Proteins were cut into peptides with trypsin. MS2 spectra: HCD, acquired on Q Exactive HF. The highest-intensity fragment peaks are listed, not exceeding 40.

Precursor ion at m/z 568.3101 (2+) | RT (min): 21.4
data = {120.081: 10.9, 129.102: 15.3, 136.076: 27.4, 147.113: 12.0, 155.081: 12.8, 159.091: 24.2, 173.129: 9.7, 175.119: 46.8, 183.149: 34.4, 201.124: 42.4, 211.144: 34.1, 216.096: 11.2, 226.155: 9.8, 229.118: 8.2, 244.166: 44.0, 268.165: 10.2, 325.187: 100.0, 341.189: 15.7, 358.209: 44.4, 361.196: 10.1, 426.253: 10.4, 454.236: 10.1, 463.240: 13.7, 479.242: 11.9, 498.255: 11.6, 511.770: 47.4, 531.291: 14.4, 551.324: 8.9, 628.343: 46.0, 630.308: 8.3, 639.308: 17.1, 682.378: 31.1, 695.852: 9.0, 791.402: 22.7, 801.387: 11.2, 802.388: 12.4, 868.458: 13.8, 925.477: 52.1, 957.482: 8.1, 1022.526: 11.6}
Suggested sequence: LPGWIAHWR
Estimated probability: 0.99
Chemical formula: C56H78N16O10 | Mass error: -2.7 ppm | Intensity explained: 38% | Backbone bonds with an ion: 7 of 8 | Observed mass: 1134.606 Da | Order taken from the database: I5-A6
Fragment matches:
m/z 925.477: y7
m/z 511.770: y8²⁺
m/z 175.119: y1
m/z 183.149: a2
m/z 211.144: b2
m/z 682.378: y5
m/z 159.091: imm. W
m/z 868.458: y6
m/z 463.240: y7²⁺
m/z 498.255: y3
m/z 1022.526: y8
m/z 268.165: b3
m/z 361.196: y2